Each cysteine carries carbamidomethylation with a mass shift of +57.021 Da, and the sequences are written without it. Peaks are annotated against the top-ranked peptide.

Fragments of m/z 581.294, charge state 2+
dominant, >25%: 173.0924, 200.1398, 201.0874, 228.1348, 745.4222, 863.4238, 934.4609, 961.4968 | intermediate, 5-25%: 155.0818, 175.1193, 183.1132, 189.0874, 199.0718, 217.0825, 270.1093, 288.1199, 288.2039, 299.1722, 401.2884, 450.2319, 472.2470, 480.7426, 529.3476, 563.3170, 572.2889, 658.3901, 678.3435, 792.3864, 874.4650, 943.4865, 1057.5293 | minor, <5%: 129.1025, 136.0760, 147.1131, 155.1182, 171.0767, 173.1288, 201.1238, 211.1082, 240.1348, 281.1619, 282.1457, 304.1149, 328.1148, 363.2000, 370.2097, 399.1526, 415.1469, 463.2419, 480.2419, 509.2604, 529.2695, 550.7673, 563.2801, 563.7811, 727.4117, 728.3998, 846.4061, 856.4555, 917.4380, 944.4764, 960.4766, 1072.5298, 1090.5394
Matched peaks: y1 (175.1193) | y2 (288.2039) | y3 (401.2884) | y4 (529.3476) | y5 (658.3901) | y6 (745.4222) | y7 (874.4650) | y8 (961.4968) | y9 (1090.5394) | b2 (201.0874) | b3 (288.1199) | y6-H2O (727.4117) | y6-NH3 (728.3998) | y7-H2O (856.4555) | y8-H2O (943.4865) | y8-NH3 (944.4764) | y8-H2O(2+) (472.2470) | y9-H2O (1072.5298) | b3-H2O (270.1093) | b4-H2O (399.1526) | a2 (173.0924) | p-H2O(2+) (572.2889) | internal ES-CO (189.0874) | internal ES-H2O (199.0718) | internal ES (217.0825) | internal SES (304.1149)
First choice: AESESEQLIR
Conf.: firm, 99%
Modified residues: none; Theoretical neutral mass: 1160.5673 Da; Matched intensity: 55%; Backbone bonds with an ion: 9 of 9; Neutral mass: 1160.573 Da; Residues whose order the peaks leave open: none

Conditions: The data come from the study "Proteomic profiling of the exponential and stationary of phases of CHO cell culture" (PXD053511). Source organism: Cricetulus griseus. Sample conditions: strain: CHO-K1GS (non-antibody producing); material: cell pellet; medium: CD FortiCHO with 4 mM L-glutamine; treatment: cycloheximide before harvest; dose: 100 µg/ml for 5 min; time: 96 h (exponential phase). Enzymatic digestion was performed using trypsin. Tandem mass spectra were obtained on Orbitrap Eclipse by means of HCD fragmentation.